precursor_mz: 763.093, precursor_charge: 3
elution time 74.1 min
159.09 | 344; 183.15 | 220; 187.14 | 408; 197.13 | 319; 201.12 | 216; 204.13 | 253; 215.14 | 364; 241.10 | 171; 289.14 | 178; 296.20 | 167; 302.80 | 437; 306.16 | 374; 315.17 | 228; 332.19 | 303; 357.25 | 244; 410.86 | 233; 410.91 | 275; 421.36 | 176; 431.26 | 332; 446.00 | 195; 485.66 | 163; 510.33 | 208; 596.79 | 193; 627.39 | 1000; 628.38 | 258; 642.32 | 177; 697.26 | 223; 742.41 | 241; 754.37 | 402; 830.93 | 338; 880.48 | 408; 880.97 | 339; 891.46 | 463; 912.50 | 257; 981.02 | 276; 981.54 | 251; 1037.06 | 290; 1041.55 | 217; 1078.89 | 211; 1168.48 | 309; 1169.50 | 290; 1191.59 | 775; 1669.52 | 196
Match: ITLSLVANPSHLEAVDPVVQGK
Estimated confidence: probable, 90%
Modifications: none
Calculated mass: 2286.2583 Da
Share of listed intensity explained: 41%
Bond coverage: 10 of 21
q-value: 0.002
Protein match: 2-oxoglutarate dehydrogenase-like, mitochondrial (Ogdhl, E9Q7L0)
Position in protein: 372-393
Species: Mus musculus
Measured neutral mass: 2286.257 Da
Peptide ends: one end was not made by the enzyme
Order not shown by the fragments: I1-T2, L3-L5, A7-L12, A14-V15, P17-V18, G21-K22
Matched peaks:
y2 204.13
y3 332.19
y4 431.26
y6 627.39
y7 742.41
y9 912.50
y10 1041.55
y16++ 830.93
y17++ 880.48
y20++ 1037.06
b2 215.14
y3-NH3 315.17
b2-H2O 197.13
b5-H2O 510.33
a2 187.14
PVV internal 296.20

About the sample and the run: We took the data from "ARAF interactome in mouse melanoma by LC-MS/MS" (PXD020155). Sample origin: Mus musculus. Recorded for this sample: strain: NRAS-mutated mouse melanoma cells; material: cultured melanoma cells; medium: HAM F-12 with 10% fetal bovine serum; extract: anti-ARAF immunoprecipitation, on-bead tryptic digest. The sample was digested using trypsin. Note that the data were acquired on Q Exactive HF-X with HCD fragmentation.